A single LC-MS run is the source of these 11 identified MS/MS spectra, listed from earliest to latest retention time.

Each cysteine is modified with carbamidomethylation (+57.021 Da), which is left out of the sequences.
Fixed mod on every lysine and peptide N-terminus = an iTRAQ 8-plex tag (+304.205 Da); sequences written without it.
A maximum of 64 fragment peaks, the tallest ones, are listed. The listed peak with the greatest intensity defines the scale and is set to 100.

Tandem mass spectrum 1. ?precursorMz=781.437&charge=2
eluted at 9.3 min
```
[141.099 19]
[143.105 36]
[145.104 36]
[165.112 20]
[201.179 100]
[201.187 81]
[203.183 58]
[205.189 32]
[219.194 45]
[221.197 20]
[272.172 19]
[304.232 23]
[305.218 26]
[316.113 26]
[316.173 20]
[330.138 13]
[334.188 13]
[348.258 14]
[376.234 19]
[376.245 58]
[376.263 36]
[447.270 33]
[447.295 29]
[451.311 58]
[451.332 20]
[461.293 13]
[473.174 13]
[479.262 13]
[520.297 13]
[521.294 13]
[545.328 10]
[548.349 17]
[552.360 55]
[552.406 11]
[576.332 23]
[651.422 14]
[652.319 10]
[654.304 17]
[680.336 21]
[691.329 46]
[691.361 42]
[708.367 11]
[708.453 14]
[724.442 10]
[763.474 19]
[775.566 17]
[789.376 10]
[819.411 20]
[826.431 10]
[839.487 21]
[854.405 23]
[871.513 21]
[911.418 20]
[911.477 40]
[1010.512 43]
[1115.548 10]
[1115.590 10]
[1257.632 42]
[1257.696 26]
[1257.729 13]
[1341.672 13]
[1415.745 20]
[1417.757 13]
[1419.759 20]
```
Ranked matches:
- AAEDYGVTK: 99%
Mods: only the fixed ones | Formula: C55[13C]14H112N16[15N]2O22
Explained peaks: y1 (451.311), b1 (376.245), y2 (552.360), b7 (1010.512), b4 (691.361), b2 (447.295), internal-AED (316.113), b3 (576.332), b5 (854.405), y5 (871.513), y3 (651.422), a1 (348.258), y4 (708.453), y7 (1115.590)

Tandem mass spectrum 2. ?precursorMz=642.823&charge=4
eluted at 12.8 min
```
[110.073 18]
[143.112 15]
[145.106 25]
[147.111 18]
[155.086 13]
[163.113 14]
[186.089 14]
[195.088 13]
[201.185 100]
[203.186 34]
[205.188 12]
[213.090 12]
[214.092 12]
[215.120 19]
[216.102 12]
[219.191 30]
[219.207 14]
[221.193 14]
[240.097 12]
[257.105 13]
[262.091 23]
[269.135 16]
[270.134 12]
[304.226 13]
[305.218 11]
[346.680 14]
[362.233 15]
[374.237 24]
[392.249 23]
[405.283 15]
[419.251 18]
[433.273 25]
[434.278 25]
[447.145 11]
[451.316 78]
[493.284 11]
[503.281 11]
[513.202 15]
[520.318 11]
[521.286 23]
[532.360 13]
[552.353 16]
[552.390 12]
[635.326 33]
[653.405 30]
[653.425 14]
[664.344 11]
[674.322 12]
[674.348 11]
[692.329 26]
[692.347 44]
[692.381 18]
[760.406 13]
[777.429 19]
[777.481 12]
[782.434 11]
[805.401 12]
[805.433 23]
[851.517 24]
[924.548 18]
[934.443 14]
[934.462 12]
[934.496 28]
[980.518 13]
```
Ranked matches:
- SENGLEFTSSGSANTETTK: 90%
Mods: only the fixed ones | Formula: C93[13C]14H174N28[15N]2O42
Explained peaks: y1 (451.316), b4 (692.347), b3 (635.326), y3 (653.405), b2 (521.286), b5 (805.433), b1 (392.249), y2 (552.353), y6-NH3 (980.518), b6 (934.462), a2 (493.284), b2-H2O (503.281), b4-H2O (674.348)

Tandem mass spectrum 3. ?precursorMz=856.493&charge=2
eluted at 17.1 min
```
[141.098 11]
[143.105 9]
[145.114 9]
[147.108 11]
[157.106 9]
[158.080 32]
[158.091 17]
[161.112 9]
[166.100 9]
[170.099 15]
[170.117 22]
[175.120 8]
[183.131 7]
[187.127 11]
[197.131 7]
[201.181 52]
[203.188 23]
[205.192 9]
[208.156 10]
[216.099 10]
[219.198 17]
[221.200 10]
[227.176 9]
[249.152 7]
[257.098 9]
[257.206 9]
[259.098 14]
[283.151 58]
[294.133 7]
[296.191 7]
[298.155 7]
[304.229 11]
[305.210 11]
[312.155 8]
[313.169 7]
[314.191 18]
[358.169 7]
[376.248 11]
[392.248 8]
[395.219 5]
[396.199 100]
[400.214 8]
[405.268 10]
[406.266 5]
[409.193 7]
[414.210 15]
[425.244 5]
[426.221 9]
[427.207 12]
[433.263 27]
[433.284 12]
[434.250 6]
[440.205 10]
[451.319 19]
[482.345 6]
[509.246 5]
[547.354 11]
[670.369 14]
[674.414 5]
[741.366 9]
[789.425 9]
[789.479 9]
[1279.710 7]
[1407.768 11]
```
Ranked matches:
- QLQDLTEEK: 90%
Mods: only the fixed ones | Formula: C60[13C]14H126N18[15N]2O25
Explained peaks: b1 (433.263), y1 (451.319), y8 (1279.710), b3 (674.414)

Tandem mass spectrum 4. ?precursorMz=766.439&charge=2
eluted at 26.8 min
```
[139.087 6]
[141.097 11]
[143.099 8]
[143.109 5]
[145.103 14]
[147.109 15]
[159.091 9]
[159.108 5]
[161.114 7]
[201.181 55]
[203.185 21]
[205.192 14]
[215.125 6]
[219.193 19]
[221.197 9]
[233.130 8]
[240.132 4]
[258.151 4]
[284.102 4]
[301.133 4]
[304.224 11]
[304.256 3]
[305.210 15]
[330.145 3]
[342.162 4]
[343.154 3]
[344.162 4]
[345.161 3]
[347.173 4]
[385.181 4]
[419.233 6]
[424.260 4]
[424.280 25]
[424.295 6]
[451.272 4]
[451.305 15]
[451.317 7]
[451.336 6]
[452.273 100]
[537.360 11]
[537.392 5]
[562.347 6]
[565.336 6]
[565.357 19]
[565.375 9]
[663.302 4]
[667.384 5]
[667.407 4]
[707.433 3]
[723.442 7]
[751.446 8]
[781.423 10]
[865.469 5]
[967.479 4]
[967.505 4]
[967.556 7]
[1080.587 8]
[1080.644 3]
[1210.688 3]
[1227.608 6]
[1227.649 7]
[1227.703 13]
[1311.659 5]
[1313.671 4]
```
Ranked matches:
- FIWNSEK: 95%
Mods: only the fixed ones | Formula: C58[13C]14H110N16[15N]2O18
Explained peaks: b1 (452.273), a1 (424.280), b2 (565.357), intact tag (305.210), a2 (537.360), y4 (781.423), imm(W) (159.091), b3 (751.446), y6 (1080.587), y1 (451.317), a3 (723.442), y2-H2O (562.347), y3 (667.384), b4 (865.469), y5 (967.505)

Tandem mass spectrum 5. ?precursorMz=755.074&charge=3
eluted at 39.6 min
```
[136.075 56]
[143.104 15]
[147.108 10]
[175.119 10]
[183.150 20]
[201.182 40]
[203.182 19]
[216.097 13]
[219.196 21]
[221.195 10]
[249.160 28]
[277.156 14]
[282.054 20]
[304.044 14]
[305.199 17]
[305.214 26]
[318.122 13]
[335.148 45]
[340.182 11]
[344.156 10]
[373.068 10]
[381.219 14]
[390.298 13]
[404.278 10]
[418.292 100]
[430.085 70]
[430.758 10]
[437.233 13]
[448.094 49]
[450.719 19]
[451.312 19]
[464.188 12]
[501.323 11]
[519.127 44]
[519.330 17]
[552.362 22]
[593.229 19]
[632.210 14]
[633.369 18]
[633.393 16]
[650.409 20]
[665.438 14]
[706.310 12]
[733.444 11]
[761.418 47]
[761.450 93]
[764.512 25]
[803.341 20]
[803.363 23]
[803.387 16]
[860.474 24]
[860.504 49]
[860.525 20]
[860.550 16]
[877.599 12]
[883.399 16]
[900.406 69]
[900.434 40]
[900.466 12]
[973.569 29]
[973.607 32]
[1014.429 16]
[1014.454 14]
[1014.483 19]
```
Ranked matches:
- ITNQVIYLNPPIEECR: 99%
Mods: only the fixed ones | Formula: C93[13C]7H163N26[15N]O30S
Explained peaks: b1 (418.292), b4 (761.450), imm(Y) (136.075), b5 (860.504), y2 (335.148), y7 (900.434), b6 (973.607), y6 (803.363), y7(2+) (450.719), y4 (593.229), y7-NH3 (883.399), b3 (633.393), y8 (1014.454), a1 (390.298), y2-NH3 (318.122), y3 (464.188), y5 (706.310), a4 (733.444), internal-PIE (340.182), b2-H2O (501.323), internal-TNQ (344.156), y1 (175.119)

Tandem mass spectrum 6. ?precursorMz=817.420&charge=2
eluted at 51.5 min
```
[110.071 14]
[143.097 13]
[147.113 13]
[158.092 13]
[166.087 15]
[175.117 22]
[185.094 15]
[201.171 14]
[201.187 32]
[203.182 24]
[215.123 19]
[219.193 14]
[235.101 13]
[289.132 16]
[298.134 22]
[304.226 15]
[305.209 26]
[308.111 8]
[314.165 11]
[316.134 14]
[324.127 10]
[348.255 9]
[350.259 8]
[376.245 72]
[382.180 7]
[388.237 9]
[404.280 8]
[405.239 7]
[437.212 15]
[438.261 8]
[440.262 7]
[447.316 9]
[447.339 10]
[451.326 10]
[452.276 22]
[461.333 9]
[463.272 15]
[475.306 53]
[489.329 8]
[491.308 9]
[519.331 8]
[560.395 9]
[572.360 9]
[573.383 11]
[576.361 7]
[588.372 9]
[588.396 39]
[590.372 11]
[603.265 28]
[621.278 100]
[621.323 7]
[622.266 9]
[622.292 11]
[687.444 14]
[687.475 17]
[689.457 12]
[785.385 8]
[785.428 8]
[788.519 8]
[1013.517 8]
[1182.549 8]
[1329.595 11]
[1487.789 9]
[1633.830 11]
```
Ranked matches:
- FFGEIDPSMMR: 90%
Mods: only the fixed ones | Formula: C66[13C]7H112N17[15N]O20S2
Explained peaks: y5 (621.278), y5-H2O (603.265), intact tag (305.209), y1 (175.117), b1 (452.276), y2-NH3 (289.132), y1-NH3 (158.092), b6 (1013.517)

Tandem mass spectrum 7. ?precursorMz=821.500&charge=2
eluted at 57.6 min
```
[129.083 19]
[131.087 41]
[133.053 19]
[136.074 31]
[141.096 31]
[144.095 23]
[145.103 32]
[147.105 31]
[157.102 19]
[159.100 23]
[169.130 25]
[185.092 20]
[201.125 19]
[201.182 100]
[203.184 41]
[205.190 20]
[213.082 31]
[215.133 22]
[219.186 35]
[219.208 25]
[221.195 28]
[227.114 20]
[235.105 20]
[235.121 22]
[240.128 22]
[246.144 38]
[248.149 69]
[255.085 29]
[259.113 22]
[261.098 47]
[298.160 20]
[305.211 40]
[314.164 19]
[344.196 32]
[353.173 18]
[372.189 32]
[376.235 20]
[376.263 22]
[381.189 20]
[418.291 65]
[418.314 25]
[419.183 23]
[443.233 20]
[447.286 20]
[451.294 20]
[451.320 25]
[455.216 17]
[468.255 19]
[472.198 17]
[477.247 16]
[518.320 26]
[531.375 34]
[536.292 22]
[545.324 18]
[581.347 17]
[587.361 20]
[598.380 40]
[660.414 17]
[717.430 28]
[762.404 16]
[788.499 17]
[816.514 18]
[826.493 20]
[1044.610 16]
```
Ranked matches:
- LIEGVLDFK: 90%
Mods: only the fixed ones | Formula: C63[13C]14H128N16[15N]2O20
Explained peaks: b1 (418.291), intact tag (305.211), y2 (598.380), b2 (531.375), b4 (717.430), y1 (451.320), y4 (826.493), b5 (816.514), y2-NH3 (581.347), b3 (660.414), b7 (1044.610)

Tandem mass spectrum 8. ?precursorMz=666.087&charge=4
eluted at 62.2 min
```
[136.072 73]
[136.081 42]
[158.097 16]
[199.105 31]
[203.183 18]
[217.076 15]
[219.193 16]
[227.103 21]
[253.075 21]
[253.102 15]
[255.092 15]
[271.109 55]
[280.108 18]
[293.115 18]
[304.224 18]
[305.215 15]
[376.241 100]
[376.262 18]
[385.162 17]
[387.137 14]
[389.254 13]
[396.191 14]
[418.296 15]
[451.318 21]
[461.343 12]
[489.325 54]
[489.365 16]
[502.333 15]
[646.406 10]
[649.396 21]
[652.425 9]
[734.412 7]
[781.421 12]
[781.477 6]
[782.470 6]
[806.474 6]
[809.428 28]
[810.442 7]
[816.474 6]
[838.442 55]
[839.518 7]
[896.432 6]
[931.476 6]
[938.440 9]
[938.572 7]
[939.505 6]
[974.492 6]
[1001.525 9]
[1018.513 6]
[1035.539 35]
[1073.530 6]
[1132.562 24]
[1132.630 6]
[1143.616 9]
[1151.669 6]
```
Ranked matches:
- ALYEGYAAVTDAPPECFLTLR: 90%
Mods: only the fixed ones | Formula: C114[13C]7H185N28[15N]O36S
Explained peaks: b2 (489.325), y8 (1035.539), y6 (809.428), y9 (1132.562), y5 (649.396), y4 (502.333), y3 (389.254), a2 (461.343), b6 (1001.525), b8 (1143.616), y8-NH3 (1018.513)

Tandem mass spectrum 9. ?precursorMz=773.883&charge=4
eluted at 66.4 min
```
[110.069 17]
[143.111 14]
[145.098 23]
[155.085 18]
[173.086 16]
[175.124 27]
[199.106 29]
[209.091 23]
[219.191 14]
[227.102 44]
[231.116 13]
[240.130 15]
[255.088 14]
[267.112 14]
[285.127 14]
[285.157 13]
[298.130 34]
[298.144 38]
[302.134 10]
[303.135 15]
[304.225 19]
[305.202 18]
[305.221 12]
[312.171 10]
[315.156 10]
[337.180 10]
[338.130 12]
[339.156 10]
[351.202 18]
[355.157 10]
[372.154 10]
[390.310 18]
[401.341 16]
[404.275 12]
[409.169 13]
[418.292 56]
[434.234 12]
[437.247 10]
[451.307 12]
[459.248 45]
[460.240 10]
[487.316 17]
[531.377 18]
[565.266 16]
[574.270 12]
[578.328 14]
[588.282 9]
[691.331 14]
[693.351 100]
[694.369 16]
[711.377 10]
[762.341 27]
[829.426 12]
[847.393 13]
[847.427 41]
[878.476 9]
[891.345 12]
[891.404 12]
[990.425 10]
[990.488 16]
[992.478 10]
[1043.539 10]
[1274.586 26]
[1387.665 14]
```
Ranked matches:
- ICDPGLTAFEPEALGNLVEGMDFHR: 90%
Mods: only the fixed ones | Formula: C129[13C]7H210N35[15N]O42S2
Explained peaks: b3 (693.351), b1 (418.292), y3 (459.248), b5 (847.427), y6 (762.341), y11 (1274.586), imm(H) (110.069), y12 (1387.665), b2 (578.328), b5-H2O (829.426), y4 (574.270), y2 (312.171), b7-H2O (1043.539), y8 (990.425)

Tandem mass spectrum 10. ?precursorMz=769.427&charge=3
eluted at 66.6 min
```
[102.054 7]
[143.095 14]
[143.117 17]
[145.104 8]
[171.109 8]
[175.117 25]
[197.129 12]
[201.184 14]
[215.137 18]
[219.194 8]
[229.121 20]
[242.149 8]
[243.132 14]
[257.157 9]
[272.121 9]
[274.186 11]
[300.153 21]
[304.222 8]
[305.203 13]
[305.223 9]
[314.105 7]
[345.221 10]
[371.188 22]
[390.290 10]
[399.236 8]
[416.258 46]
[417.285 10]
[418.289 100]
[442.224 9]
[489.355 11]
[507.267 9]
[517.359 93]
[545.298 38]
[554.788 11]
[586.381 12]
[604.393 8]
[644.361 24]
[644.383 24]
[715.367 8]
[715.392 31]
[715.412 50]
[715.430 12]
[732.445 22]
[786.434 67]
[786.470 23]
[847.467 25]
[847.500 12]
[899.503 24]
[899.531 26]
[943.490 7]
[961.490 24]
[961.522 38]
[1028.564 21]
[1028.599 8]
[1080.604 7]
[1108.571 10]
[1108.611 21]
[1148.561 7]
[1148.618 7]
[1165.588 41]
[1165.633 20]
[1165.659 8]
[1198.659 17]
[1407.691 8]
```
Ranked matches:
- LVSQDNFGLELAAVEAAVR: 99%
Mods: only the fixed ones | Formula: C95[13C]7H168N27[15N]O32
Explained peaks: b1 (418.289), b2 (517.359), y8 (786.434), y7 (715.412), y4 (416.258), b6 (961.522), y5 (545.298), y9 (899.531), y1 (175.117), b5 (847.467), y6 (644.383), b4 (732.445), internal-AAVE (371.188), internal-GLE (300.153), y10 (1028.564), b7 (1108.611), b8 (1165.633), internal-LE-CO (215.137), y12 (1198.659), internal-LE (243.132), b3-H2O (586.381), b4-NH3 (715.430), y2 (274.186), y3 (345.221), internal-EAA (272.121), y2-NH3 (257.157), y4-NH3 (399.236), b3 (604.393), internal-AAV (242.149), b6-H2O (943.490), imm(E) (102.054), b8-NH3 (1148.561)

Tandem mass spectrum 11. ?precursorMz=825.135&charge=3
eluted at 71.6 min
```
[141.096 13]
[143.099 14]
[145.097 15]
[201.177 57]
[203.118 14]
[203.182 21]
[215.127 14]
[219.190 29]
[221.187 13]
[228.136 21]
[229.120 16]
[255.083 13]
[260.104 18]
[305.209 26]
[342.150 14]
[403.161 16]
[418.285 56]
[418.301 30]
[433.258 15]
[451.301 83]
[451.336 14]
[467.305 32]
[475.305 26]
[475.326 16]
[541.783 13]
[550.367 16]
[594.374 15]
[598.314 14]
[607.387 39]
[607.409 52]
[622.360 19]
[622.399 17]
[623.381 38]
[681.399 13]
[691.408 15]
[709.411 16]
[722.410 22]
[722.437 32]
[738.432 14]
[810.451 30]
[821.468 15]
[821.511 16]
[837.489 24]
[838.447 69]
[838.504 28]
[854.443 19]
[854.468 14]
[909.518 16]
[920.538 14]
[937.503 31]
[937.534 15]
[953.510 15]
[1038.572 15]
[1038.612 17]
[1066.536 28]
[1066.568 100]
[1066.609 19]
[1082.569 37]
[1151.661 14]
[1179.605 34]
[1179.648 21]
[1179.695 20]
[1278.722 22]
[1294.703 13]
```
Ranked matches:
- LGFSEVELVQM(+15.99)VVDGVK: 99%
Mods: oxidation on M11 | Formula: C97[13C]14H185N25[15N]2O33S
Explained peaks: b7 (1066.568), b5 (838.447), y3 (607.409), y4 (722.437), b1 (418.301), b9 (1278.722), b8 (1179.648), b2 (475.326), y5 (821.511), b4 (709.411), b6 (937.534), b4-H2O (691.408), a8 (1151.661)

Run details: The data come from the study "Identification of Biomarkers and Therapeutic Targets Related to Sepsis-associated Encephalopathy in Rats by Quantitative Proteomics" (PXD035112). The sample comes from Rattus norvegicus. The study looks for brain proteins altered in sepsis-associated encephalopathy in a rat model. Rats got cecal ligation and puncture (CLP) or sham surgery, whole brains were taken 24 h later, and pooled brain lysates from both groups were compared by isobaric-labelled quantitative proteomics. Cleaved with trypsin. Run on TripleTOF 5600.